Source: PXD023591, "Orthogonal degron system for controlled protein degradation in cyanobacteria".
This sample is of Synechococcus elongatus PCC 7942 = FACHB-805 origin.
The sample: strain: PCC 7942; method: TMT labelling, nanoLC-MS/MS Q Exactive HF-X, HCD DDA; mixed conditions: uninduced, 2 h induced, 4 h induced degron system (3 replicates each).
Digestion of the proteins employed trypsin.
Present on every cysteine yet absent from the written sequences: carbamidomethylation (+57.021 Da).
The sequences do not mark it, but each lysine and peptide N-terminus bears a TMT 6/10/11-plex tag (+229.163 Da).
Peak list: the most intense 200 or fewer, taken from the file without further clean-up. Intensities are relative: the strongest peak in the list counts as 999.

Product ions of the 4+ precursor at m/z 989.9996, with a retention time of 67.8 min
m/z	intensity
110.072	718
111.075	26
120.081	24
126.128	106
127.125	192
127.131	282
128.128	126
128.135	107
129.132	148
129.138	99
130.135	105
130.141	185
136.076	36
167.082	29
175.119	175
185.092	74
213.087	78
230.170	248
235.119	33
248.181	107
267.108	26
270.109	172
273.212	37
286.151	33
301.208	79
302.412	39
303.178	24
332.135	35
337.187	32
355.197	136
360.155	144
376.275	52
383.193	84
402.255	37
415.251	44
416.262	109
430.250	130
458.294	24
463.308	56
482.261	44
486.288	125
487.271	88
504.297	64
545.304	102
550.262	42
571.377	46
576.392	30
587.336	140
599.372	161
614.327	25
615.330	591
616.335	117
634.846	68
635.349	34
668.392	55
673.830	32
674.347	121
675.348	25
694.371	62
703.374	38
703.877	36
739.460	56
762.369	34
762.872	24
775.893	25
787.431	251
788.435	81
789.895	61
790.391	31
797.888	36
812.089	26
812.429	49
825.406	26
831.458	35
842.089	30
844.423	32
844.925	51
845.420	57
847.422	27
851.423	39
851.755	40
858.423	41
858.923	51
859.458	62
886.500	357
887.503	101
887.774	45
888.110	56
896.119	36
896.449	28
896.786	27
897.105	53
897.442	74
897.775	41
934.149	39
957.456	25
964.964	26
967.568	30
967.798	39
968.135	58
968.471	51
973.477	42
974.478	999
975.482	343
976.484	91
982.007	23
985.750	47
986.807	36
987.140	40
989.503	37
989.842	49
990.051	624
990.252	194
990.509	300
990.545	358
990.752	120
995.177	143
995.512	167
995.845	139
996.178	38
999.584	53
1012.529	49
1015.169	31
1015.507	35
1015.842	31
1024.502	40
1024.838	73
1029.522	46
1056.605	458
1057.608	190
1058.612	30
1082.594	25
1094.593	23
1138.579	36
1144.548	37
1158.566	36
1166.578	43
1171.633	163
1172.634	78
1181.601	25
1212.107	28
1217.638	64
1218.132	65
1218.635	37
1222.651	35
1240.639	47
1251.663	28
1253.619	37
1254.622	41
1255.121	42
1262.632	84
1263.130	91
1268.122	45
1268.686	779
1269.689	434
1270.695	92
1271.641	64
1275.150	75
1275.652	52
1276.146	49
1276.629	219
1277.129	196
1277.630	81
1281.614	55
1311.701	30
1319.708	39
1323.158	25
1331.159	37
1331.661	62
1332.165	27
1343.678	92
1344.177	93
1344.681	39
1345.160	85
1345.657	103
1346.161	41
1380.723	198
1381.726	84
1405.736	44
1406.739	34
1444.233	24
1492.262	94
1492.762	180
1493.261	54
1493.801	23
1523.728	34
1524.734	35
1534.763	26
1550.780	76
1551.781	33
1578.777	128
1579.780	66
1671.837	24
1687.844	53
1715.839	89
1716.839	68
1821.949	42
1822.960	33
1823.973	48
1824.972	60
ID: AEGQPFDPSLHDAVLREETTEHPDGIVLEELQR
Confidence: secure, 99%
Competing matches: nothing close
Formula: C169[13C]4H271N46[15N]O59 | Calculated monoisotopic mass: 3955.9755 Da | Bonds covered: 26 of 32 | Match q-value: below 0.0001 | Residues whose order the peaks leave open: P5-F6, P8-S9, L15-R16, E17-T20
Interpreted peaks:
  110.072 imm. H
  111.075 imm. H M+1
  120.081 imm. F
  126.128 tag reporter
  127.125 tag reporter
  127.131 tag reporter
  128.128 tag reporter
  128.135 tag reporter
  129.132 tag reporter
  129.138 tag reporter
  130.135 tag reporter
  130.141 tag reporter
  167.082 internal PS-H2O
  175.119 y1
  185.092 internal PS
  213.087 internal DP
  230.170 tag ion
  235.119 internal HP
  267.108 internal EH
  270.109 internal PDG
  273.212 a1
  286.151 y2-NH3
  301.208 b1
  303.178 y2
  360.155 internal PFD
  383.193 internal PDGI
  402.255 a2
  416.262 y3
  430.250 b2
  482.261 internal PDGIV
  487.271 b3
  545.304 y4
  550.262 internal PSLHD
  587.336 a4
  615.330 b4
  616.335 b4 M+1
  634.846 y11 2+
  635.349 y11 2+ M+1
  674.347 y5
  675.348 y5 M+1
  694.371 b5-H2O
  703.374 y12 2+
  703.877 y12 2+ M+1
  762.369 b12 2+
  762.872 b12 2+ M+1
  787.431 y6
  788.435 y6 M+1
  797.888 b13 2+
  812.089 y21 3+
  812.429 y21 3+ M+1
  831.458 a6
  847.422 b14 2+
  851.423 b21 3+
  851.755 b21 3+ M+1
  859.458 b6
  886.500 y7
  887.503 y7 M+1
  896.119 y23 3+
  896.449 y23 3+ M+1
  896.786 y23 3+ M+2
  897.105 b22 3+
  897.442 b22 3+ M+1
  897.775 b22 3+ M+2
  957.456 b7-NH3
  967.798 b24 3+
  968.135 b24 3+ M+1
  968.471 b24 3+ M+2
  974.478 b7
  975.482 b7 M+1
  976.484 b7 M+2
  982.007 b16 2+
  985.750 p-NH3 4+
  986.807 b25 3+
  987.140 b25 3+ M+1
  995.177 y26 3+
  995.512 y26 3+ M+1
  995.845 y26 3+ M+2
  996.178 y26 3+ M+3
  999.584 y8
  1024.502 b26 3+
  1024.838 b26 3+ M+1
  1056.605 y9
  1057.608 y9 M+1
  1058.612 y9 M+2
  1158.566 b9
  1171.633 y10
  1172.634 y10 M+1
  1212.107 b20 2+
  1217.638 y21 2+
  1218.132 y21 2+ M+1
  1218.635 y21 2+ M+2
  1251.663 y11-NH3
  1254.622 b10-NH3
  1268.122 b21-NH3 2+
  1268.686 y11
  1269.689 y11 M+1
  1270.695 y11 M+2
  1271.641 b10
  1275.150 y22 2+
  1275.652 y22 2+ M+1
  1276.146 y22 2+ M+2
  1276.629 b21 2+
  1277.129 b21 2+ M+1
  1277.630 b21 2+ M+2
  1343.678 y23 2+
  1344.177 y23 2+ M+1
  1344.681 y23 2+ M+2
  1345.160 b22 2+
  1345.657 b22 2+ M+1
  1346.161 b22 2+ M+2
  1405.736 y12
  1406.739 y12 M+1
  1492.262 y26 2+
  1492.762 y26 2+ M+1
  1493.261 y26 2+ M+2
  1523.728 b12
  1524.734 b12 M+1
  1671.837 y29 2+